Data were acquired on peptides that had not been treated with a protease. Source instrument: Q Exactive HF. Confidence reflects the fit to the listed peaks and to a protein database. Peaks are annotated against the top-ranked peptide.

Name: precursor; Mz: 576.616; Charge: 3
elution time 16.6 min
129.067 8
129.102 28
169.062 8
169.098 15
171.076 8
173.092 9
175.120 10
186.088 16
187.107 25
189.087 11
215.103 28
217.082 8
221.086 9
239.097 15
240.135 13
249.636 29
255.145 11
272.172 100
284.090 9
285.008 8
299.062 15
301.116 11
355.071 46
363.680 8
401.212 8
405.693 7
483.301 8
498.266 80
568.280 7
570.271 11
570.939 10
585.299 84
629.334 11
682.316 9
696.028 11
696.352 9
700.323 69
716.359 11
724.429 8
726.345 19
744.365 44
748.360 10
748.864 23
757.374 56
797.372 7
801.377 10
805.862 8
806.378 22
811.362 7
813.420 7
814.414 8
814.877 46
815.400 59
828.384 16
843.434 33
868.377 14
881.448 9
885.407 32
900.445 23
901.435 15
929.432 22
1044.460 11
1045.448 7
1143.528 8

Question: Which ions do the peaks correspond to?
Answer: {"y(1) +R": 175.120, "y(2) +P": 272.172, "y(3) +E": 401.212, "y(4) +P": 498.266, "y(4)++": 249.636, "y(5) +S": 585.299, "y(6) +D": 700.323, "y(7) +Q": 828.384, "y(8) +G": 885.407, "y(14)++": 757.374, "y(15)++ +D": 814.877, "b(2) +VD": 215.103, "b(7)": 744.365, "b(8) +V": 843.434, "b(9) +G": 900.445, "b(11) +QD": 1143.528, "y(2)-NH3": 255.145, "y(6)-H2O": 682.316, "y(7)-NH3": 811.362, "y(7)-H2O++": 405.693, "y(8)-NH3": 868.377, "y(14)-H2O++": 748.360, "y(14)-NH3++": 748.864, "y(15)-NH3++": 806.378, "b(5)-H2O": 568.280, "b(7)-H2O": 726.345, "b(7)-H2O++": 363.680, "a(2)": 187.107, "a(7)": 716.359, "precursor-NH3+++": 570.939, "internal-GQ": 186.088, "internal-DT-CO": 189.087, "internal-DT": 217.082, "internal-GQD": 301.116, "b(9) isotope": 901.435}

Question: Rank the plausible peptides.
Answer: VDTNRASVGQDSPEPR
Conf.: 0.99